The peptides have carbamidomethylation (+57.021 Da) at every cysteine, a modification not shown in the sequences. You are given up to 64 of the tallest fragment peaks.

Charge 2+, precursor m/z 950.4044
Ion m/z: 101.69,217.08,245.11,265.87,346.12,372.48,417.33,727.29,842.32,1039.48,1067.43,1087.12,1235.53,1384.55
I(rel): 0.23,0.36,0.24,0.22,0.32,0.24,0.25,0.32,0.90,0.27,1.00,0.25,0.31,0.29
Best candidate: DRDAPGDDPQPAVAMDTE - 60%
Measured neutral mass: 1898.794 Da
Identified fragments:
m/z 727.29: b_7
m/z 842.32: b_8
m/z 1067.43: b_10
m/z 1235.53: b_12
m/z 346.12: y_3-H2O
m/z 217.08: int. DT

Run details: The proteins had been digested by trypsin. Mass spectrometer: Q Exactive. Fragmentation method: HCD.